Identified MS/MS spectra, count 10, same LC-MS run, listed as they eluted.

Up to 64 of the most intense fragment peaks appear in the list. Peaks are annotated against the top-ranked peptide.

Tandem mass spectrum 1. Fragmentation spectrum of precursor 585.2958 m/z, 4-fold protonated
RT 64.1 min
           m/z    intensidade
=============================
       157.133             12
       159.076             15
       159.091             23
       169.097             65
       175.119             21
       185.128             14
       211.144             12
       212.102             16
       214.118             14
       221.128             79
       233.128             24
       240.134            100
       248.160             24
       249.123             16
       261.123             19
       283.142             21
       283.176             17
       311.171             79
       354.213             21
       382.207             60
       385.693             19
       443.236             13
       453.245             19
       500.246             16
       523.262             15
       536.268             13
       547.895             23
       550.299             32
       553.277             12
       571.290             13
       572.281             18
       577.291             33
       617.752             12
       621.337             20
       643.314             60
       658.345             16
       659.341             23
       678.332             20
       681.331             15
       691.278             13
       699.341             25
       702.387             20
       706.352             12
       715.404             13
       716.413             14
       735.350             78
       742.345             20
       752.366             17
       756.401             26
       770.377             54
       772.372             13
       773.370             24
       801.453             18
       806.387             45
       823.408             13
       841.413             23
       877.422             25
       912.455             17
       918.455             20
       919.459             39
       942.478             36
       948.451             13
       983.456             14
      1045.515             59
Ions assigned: 214.118 internal AAA; 240.134 internal AAP; 248.160 y(2); 283.142 b(4)-H2O; 311.171 internal AAAP; 382.207 internal PAAAA; 500.246 b(6); 523.262 y(11)++; 553.277 b(7)-H2O; 571.290 b(7); 678.332 y(6); 681.331 b(9)-H2O; 699.341 b(9); 735.350 y(7); 752.366 b(10)-H2O; 770.377 b(10); 806.387 y(8); 823.408 b(11)-H2O; 841.413 b(11); 877.422 y(9); 912.455 b(12); 948.451 y(10); 1045.515 y(11)
Candidate peptides:
#1 AATGQAAAGAAAPAAAAPAAAGSDDLTK (prob. 90%)
Precursor error: -0.8 ppm
Explained intensity: 45%
Apparently also in the isolation window: QTWIAENPGR (2+), giving 175.119 y(1); 443.236 y(4); 572.281 y(5); 643.314 y(6); 756.401 y(7); 942.478 y(8)

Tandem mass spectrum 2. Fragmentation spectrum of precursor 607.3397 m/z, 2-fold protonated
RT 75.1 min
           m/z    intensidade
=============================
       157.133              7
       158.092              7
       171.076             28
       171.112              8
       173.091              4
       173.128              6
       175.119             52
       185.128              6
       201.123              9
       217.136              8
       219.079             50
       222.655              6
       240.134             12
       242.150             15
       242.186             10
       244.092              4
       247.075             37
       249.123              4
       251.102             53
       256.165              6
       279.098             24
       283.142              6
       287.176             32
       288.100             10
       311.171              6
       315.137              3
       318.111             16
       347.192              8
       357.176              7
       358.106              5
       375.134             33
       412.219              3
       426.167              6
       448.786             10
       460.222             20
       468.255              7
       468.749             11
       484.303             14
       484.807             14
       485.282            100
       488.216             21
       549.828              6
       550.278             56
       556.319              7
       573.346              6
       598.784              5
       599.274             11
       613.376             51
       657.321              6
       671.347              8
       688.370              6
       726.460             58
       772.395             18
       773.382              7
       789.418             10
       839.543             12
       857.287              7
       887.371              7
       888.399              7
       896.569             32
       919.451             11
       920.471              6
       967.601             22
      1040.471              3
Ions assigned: 158.092 y(1)-NH3; 171.112 internal GL; 175.119 y(1); 219.079 a(2); 240.134 internal PAA; 242.150 internal AGL; 242.186 internal LK; 247.075 b(2); 311.171 internal PAAA; 318.111 b(3); 375.134 b(4); 448.786 y(9)++; 460.222 a(5); 468.255 y(5)-NH3; 484.303 y(10)++; 484.807 y(10)++ M+1; 485.282 y(5); 488.216 b(5); 549.828 y(11)++; 613.376 y(6); 726.460 y(7); 839.543 y(8); 896.569 y(9); 967.601 y(10)
Candidate peptides:
#1 DMAGLLKPAAAR (prob. 99%)
Precursor error: -0.0 ppm
Explained intensity: 58%
Apparently also in the isolation window: DYFTDEIRR (2+), giving 279.098 b(2); 426.167 b(3); 573.346 y(4); 688.370 y(5); 789.418 y(6); 1040.471 b(8)

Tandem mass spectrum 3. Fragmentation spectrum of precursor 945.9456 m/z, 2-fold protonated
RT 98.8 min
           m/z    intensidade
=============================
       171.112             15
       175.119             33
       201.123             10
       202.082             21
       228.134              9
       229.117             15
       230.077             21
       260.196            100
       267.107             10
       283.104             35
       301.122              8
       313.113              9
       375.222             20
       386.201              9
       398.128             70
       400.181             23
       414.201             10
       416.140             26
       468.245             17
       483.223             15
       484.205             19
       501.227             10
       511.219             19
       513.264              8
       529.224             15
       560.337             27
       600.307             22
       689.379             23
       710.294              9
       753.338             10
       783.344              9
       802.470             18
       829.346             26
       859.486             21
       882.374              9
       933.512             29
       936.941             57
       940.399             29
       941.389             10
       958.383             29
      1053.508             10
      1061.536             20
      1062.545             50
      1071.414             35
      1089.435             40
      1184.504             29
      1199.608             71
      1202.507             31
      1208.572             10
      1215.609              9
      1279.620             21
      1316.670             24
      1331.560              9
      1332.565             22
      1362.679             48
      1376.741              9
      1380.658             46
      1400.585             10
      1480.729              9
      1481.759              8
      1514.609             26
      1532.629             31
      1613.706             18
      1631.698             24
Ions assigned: 201.123 internal DL-CO; 202.082 internal SN; 229.117 internal DL; 230.077 internal ND; 260.196 y(2); 267.107 internal HE; 283.104 b(3)-H2O; 398.128 b(4)-H2O; 400.181 internal GNDL; 416.140 b(4); 501.227 a(5); 511.219 b(5)-H2O; 529.224 b(5); 560.337 y(5); 600.307 y(10)++; 689.379 y(6); 802.470 y(7); 829.346 b(7); 933.512 y(8); 936.941 precursor-H2O++; 958.383 b(8); 1062.545 y(9); 1071.414 b(9)-H2O; 1089.435 b(9); 1184.504 b(10)-H2O; 1199.608 y(10); 1202.507 b(10); 1331.560 b(11); 1362.679 y(11); 1400.585 b(12)-H2O; 1514.609 b(13)-H2O; 1532.629 b(13); 1613.706 b(14)-H2O; 1631.698 b(14)
Candidate peptides:
#1 EGNDLYHEMIESNVIK (prob. 99%)
Precursor error: -3.3 ppm
Explained intensity: 69%

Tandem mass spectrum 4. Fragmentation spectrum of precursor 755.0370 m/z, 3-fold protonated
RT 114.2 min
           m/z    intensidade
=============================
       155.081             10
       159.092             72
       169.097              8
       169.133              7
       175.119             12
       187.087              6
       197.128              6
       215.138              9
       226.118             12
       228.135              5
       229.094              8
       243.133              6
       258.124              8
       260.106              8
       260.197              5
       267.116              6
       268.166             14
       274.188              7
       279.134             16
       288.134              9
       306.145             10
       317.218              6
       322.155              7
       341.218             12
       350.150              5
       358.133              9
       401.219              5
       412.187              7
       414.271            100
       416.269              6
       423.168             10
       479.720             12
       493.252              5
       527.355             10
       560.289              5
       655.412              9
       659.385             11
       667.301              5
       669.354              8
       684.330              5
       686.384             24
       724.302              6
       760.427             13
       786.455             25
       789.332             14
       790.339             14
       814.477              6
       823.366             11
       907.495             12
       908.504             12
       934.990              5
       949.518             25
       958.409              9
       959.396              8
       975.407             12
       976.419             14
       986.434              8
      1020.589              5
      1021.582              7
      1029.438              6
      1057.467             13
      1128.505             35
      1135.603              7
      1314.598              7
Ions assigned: 155.081 internal PG; 159.092 imm(W); 228.135 b(3); 258.124 internal AW; 260.106 internal MQ; 260.197 y(2); 268.166 internal IPG; 306.145 internal YAA; 317.218 y(3); 322.155 internal WY-CO; 350.150 internal WY; 412.187 b(8)++; 414.271 y(4); 423.168 internal YMQ; 493.252 b(5); 527.355 y(5); 655.412 y(6); 786.455 y(7); 823.366 b(8); 949.518 y(8); 986.434 b(9); 1057.467 b(10); 1128.505 b(11); 1135.603 y(9); 1314.598 b(12)
Candidate peptides:
#1 VGAQHSQDYAAWYMQIPGLK (prob. 99%)
Precursor error: -0.0 ppm
Explained intensity: 54%
Apparently also in the isolation window: NNEVNLPTTGQALFTGSVAGLR (3+), giving 175.119 y(1); 229.094 b(2); 358.133 b(3); 659.385 y(7); 684.330 b(6); 760.427 y(8); 907.495 y(9); 1020.589 y(10)

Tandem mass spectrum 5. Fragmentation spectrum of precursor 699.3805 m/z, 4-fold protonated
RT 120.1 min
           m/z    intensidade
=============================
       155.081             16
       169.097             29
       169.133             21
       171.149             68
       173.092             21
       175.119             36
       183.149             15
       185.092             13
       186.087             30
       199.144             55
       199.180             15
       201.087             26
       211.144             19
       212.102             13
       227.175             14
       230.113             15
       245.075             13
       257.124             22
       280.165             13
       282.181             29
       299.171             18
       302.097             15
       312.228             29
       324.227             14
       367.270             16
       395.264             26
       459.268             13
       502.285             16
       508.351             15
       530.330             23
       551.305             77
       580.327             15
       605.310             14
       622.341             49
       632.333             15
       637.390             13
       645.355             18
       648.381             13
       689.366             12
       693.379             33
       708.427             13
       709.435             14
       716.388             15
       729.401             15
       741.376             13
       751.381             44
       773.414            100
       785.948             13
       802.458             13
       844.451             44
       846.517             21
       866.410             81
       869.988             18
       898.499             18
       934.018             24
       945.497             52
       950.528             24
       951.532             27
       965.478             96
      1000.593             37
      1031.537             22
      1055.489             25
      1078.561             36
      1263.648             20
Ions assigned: 155.081 internal PG; 169.097 internal AP; 171.149 a(2); 173.092 internal AE-CO; 175.119 y(1); 186.087 internal GQ; 199.144 b(2); 199.180 internal LL-CO; 201.087 internal AE; 212.102 internal NP; 227.175 internal LL; 245.075 internal DE; 257.124 internal AGQ; 299.171 internal GQI; 312.228 b(3); 551.305 y(5); 605.310 y(6)-NH3; 622.341 y(6); 648.381 b(13)-H2O++; 741.376 y(14)++; 751.381 y(7); 846.517 b(8); 866.410 y(8); 965.478 y(9); 1000.593 b(10); 1078.561 y(10); 1263.648 y(12)
Candidate peptides:
#1 VVLLLGHNPGIAEFAGQIVDEAPAHAR (prob. 99%)
Precursor error: +0.1 ppm
Explained intensity: 53%

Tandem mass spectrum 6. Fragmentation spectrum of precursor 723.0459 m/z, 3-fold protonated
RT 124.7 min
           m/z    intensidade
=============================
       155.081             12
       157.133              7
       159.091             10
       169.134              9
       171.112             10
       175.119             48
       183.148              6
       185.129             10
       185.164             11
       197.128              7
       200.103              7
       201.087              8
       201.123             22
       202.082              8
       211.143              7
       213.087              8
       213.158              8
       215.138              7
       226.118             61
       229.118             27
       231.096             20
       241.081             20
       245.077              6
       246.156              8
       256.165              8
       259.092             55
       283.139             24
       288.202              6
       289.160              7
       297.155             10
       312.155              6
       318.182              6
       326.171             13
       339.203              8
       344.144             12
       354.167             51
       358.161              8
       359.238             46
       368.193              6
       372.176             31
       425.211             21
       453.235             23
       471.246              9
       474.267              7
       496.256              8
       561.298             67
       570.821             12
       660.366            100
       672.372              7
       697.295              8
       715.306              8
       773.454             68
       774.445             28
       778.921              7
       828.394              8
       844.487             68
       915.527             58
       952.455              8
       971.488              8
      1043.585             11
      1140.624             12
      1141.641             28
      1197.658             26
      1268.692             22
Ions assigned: 155.081 internal GP; 157.133 internal LA-CO; 175.119 y(1); 185.129 internal LA; 185.164 internal IV-CO; 200.103 internal QA; 201.123 internal VE-CO; 213.158 internal IV; 226.118 internal PQ; 229.118 internal VE; 231.096 a(2); 241.081 b(2)-H2O; 245.077 internal ED; 246.156 y(2); 256.165 internal LAA; 259.092 b(2); 283.139 internal GPQ; 297.155 internal PQA; 344.144 internal VED; 354.167 b(3)-H2O; 358.161 internal EDL; 359.238 y(3); 368.193 internal PQAA; 372.176 b(3); 453.235 b(4)-H2O; 471.246 b(4); 474.267 y(4); 561.298 y(5); 570.821 y(11)++; 660.366 y(6); 697.295 b(6)-H2O; 715.306 b(6); 773.454 y(7); 828.394 b(7); 844.487 y(8); 915.527 y(9); 952.455 b(9)-H2O; 1043.585 y(10); 1140.624 y(11); 1197.658 y(12); 1268.692 y(13)
Candidate peptides:
#1 EEIVEDLAAGPQAALVSDLAR (prob. 99%)
Precursor error: -0.4 ppm
Explained intensity: 82%

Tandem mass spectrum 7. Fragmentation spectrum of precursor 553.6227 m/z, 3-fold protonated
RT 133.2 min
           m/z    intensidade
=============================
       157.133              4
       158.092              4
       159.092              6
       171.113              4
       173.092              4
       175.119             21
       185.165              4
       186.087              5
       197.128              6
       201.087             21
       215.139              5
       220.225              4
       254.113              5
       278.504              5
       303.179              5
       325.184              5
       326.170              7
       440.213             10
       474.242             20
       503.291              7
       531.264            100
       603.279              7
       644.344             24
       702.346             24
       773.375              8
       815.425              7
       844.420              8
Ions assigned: 158.092 y(1)-NH3; 171.113 internal IG; 173.092 internal AE-CO; 175.119 y(1); 186.087 internal NA; 201.087 internal AE; 303.179 y(3); 325.184 b(3); 326.170 internal PID; 440.213 b(4); 474.242 y(5); 531.264 y(6); 603.279 b(5); 644.344 y(7); 702.346 b(6); 773.375 y(8); 815.425 b(7); 844.420 y(9)
Candidate peptides:
#1 NPIDYVLAEIGGNAGR (prob. 99%)
Precursor error: +2.3 ppm
Explained intensity: 86%

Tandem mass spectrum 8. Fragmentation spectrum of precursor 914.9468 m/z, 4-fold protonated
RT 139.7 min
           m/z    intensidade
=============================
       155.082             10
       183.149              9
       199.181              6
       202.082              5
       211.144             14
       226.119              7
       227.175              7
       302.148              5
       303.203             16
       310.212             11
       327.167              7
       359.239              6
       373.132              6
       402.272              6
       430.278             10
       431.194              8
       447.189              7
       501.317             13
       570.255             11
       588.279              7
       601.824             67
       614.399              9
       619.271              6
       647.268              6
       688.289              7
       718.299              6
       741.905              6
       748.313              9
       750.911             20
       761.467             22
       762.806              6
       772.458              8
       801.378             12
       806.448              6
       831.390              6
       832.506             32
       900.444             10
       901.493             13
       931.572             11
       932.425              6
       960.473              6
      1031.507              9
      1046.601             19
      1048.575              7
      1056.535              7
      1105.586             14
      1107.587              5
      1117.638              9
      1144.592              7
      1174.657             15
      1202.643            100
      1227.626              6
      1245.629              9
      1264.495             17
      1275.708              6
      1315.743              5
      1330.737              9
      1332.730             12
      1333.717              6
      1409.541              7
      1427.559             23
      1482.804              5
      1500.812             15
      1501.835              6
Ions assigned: 155.082 internal PG; 183.149 internal PL-CO; 202.082 internal SN; 211.144 internal PL; 302.148 internal PGF; 303.203 y(3); 310.212 internal PLV; 373.132 internal DGEA; 402.272 y(4); 431.194 internal PGFE; 601.824 y(11)++; 619.271 b(6); 688.289 internal PGFEEQ; 748.313 b(7); 772.458 y(7); 901.493 y(8); 1048.575 y(9); 1105.586 y(10); 1202.643 y(11); 1264.495 b(13); 1409.541 b(14)-H2O; 1427.559 b(14)
Candidate peptides:
#1 VDGEAFEGGSAEDYPLVLGSNSFIPGFEEQLVGVK (prob. 90%)
Precursor error: +0.3 ppm
Explained intensity: 48%
Apparently also in the isolation window: LLSPGYEEAALTPAGTGADVAFLAALAR (3+), giving 227.175 b(2); 359.239 y(3); 430.278 y(4); 501.317 y(5); 614.399 y(6); 761.467 y(7); 832.506 y(8); 931.572 y(9); 960.473 b(9); 1031.507 b(10); 1046.601 y(10); 1117.638 y(11); 1144.592 b(11); 1174.657 y(12); 1245.629 b(12); 1275.708 y(13); 1332.730 y(14); 1500.812 y(16)

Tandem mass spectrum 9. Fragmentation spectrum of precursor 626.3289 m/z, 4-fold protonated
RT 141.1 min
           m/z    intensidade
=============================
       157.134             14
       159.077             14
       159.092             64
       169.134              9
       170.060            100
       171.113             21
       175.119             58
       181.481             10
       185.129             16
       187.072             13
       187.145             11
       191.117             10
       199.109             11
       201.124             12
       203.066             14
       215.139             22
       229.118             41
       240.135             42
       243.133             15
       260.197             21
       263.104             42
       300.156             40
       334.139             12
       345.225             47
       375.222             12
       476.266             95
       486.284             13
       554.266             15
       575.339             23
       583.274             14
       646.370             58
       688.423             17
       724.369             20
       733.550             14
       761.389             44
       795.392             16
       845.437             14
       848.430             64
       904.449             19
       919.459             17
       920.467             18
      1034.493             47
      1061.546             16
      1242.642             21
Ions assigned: 157.134 internal AI-CO; 159.077 internal AS; 171.113 internal AV; 175.119 y(1); 185.129 internal AI; 187.072 internal DA; 201.124 internal VE-CO; 203.066 internal SD; 215.139 a(2); 229.118 internal VE; 240.135 internal PAA; 243.133 b(2); 263.104 internal FD; 300.156 internal AVE; 334.139 internal AFD; 345.225 y(3); 476.266 y(4); 646.370 y(6); 761.389 y(7); 848.430 y(8); 919.459 y(9); 920.467 b(18)-NH3++; 1034.493 y(10); 1242.642 b(12)
Candidate peptides:
#1 IEKPAAVEAFDAILDASDGIMVAR (prob. 90%)
Precursor error: +1.2 ppm
Explained intensity: 65%

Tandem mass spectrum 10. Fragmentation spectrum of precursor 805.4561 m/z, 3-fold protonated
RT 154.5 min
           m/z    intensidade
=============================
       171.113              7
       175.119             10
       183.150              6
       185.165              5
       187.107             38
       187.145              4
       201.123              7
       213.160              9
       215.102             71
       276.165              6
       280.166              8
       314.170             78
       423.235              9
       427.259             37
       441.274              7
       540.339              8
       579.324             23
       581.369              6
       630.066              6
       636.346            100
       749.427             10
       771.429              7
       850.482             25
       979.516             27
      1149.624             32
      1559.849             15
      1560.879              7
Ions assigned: 171.113 internal LG; 175.119 y(1); 185.165 internal VL-CO; 187.107 a(2); 201.123 internal VT; 213.160 internal VL; 215.102 b(2); 276.165 y(2); 314.170 b(3); 423.235 y(3); 427.259 b(4); 540.339 b(5); 579.324 y(5); 636.346 y(6); 749.427 y(7); 771.429 y(15)-H2O++; 850.482 y(8); 979.516 y(9); 1149.624 y(11)
Candidate peptides:
#1 DVVLLDVTPLSLGIETLGGVFTR (prob. 99%)
Precursor error: -0.1 ppm
Explained intensity: 90%

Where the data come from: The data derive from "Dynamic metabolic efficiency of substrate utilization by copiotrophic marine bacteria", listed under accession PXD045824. The study covers Alteromonas macleodii and Ruegeria pomeroyi DSS-3. Two copiotrophic marine bacteria, Ruegeria pomeroyi DSS-3 and Alteromonas macleodii MIT1002, were grown in batch culture on glucose, acetate, or both at equal carbon equivalents. Growth, uptake, respiration and gene and protein expression were followed through the growth cycle to understand determinants of bacterial growth and carbon use efficiency. Proteomes of biological triplicates were measured by label-free LC-MS/MS. Sample details: strain: DSS-3; material: cells; medium: acetate. Digestion: trypsin. Instrument: Orbitrap Fusion.